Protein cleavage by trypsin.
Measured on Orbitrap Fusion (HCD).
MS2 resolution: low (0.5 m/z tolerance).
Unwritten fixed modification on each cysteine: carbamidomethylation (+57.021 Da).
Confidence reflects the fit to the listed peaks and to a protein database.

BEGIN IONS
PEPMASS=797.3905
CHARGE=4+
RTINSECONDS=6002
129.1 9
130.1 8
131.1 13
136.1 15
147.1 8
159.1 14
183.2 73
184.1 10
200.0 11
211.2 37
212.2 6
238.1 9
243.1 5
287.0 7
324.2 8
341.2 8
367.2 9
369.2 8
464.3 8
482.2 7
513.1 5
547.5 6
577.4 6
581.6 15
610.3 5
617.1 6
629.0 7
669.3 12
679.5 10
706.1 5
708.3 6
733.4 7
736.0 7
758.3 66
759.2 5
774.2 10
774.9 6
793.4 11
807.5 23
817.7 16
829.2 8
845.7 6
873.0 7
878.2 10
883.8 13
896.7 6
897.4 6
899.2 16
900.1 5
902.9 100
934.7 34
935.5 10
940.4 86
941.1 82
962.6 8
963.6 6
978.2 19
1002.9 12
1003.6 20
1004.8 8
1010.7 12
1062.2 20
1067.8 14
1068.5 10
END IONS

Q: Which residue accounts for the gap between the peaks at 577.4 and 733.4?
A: The two peaks differ by 156.0; this matches arginine (R), residue mass 156.1.

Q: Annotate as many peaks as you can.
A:
- y1 +K, 147.1
- y5, 577.4
- y6 +R, 733.4
- y6 2+, 367.2
- y8 +ND, 962.6
- y9 2+ +M, 547.5
- y10 2+ +Y, 629.0
- y11 2+ +T, 679.5
- y12 2+ +L, 736.0
- y13 2+ +Y, 817.7
- y14 2+ +Y, 899.2
- y15 2+ +A, 934.7
- y16 2+ +H, 1002.9
- y16 3+, 669.3
- y17 2+ +E, 1067.8
- y18 3+ +W, 774.2
- y20 3+ +DV, 845.7
- y23 3+ +LGN, 940.4
- y24 3+ +I, 978.2
- b4, 369.2
- b5 +L, 482.2
- y1-H2O, 129.1
- y2-NH3, 243.1
- b3-H2O, 238.1
- b5-H2O, 464.3
- a2, 131.1
- a4, 341.2
- imm. Y, 136.1
- y8 isotope, 963.6

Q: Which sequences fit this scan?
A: GTPILGNDVWEHAYYLTYMNDRPGYLK 99%

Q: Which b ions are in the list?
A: b4 and b5.

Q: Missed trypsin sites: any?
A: No site was missed.

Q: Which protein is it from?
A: Superoxide dismutase (HKX05_01565, A0A7Y7UQB7, Sphingomonas sanguinis), residues 157 to 183 (other genes whose proteins hold it: 4).

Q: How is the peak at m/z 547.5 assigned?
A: The peak at m/z 547.5 is assigned to y9 2+, which represents the last 9 residues (MNDRPGYLK), charge 2+.